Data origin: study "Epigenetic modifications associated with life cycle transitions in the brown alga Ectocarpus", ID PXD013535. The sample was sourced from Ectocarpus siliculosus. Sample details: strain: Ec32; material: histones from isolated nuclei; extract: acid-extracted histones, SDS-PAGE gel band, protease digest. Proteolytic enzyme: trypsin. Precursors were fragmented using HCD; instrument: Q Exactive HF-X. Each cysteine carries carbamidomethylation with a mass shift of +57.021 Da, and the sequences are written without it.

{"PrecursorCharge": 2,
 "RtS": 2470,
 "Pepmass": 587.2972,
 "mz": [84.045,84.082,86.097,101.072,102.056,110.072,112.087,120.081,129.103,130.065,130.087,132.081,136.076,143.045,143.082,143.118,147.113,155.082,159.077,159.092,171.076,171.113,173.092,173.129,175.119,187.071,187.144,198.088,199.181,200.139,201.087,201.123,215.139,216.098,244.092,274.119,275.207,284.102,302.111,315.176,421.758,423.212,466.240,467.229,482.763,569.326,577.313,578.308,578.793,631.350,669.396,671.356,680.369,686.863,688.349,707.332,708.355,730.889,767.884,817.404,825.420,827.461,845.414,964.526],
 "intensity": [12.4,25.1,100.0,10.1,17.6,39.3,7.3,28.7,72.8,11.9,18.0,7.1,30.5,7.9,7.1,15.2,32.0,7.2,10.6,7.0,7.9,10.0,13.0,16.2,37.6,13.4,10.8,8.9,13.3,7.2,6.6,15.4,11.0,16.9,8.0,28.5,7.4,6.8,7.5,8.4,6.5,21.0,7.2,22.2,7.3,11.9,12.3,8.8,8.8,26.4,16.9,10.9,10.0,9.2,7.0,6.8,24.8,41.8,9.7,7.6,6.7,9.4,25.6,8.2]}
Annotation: [(86.097, "immonium L/I"), (110.072, "immonium H"), (112.087, "immonium R-NH3"), (175.119, "y1"), (198.088, "b2-H2O"), (216.098, "b2"), (315.176, "y3-H2O"), (423.212, "y7++"), (466.240, "b4"), (577.313, "y5"), (708.355, "y6"), (845.414, "y7")]
Best candidate: NTLHMLMGTR
Reliability: very high
Not ruled out: n/a
PTMs: none
Elemental formula: C48H84N16O14S2
Calculated mass: 1172.5794 Da
Precursor error: +0.4 ppm
Matched intensity: 29%
Cleavages seen: 5 of 9
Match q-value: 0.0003
Taxon: Ectocarpus siliculosus
Measured neutral mass: 1172.580 Da
Stretches of unproven order: N1-T2, L6-T9